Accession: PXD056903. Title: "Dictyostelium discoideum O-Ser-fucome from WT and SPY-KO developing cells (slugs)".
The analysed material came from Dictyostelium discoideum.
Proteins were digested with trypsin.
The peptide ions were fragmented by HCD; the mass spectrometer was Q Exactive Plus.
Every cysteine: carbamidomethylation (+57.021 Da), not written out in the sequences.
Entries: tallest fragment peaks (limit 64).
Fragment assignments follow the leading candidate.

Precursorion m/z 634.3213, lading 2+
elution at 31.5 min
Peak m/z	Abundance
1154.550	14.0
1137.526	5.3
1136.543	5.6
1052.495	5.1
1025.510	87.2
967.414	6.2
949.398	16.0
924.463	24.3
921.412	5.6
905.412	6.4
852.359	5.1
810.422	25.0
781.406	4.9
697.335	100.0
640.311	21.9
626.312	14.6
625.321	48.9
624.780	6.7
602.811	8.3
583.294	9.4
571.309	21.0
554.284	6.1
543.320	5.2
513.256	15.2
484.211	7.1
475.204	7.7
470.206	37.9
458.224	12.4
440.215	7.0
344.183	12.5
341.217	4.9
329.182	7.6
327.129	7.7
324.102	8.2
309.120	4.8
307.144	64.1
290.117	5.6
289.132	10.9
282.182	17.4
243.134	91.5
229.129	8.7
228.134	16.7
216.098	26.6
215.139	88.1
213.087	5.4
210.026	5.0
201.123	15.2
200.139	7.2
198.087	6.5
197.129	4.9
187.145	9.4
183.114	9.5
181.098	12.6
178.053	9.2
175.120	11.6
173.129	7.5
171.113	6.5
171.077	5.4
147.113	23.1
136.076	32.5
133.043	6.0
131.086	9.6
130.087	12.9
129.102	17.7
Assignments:
147.11  y1
307.14  y2
470.21  y3
583.29  y4
640.31  y5
697.34  y6
810.42  y7
924.46  y8
1025.51  y9
513.26  y9^2
1154.55  y10
243.13  b2
344.18  b3
458.22  b4
571.31  b5
129.10  y1-18
130.09  y1-17
289.13  y2-18
290.12  y2-17
1136.54  y10-18
1137.53  y10-17
440.22  b4-18
554.28  b5-17
781.41  b8-17
215.14  a2
625.32  prec-18^2
171.11  int(LG)
198.09  int(TN-18)
200.14  int(NL-28)
216.10  int(TN)
228.13  int(NL)
324.10  int(YC)
329.18  int(TNL)
341.22  int(LGGL)
133.04  immonium C(cam)
136.08  immonium Y
Leading candidate: IETNLGGLYCK
P(correct): 99%
Alternative assignments: n/a
Monoisotopic mass: 1266.6278 Da
Precursor mass error: +0.2 ppm
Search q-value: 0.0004
From protein: Protein psiM (psiM, Q54P69)
Taxon: Dictyostelium discoideum
Precursor neutral mass: 1266.628 Da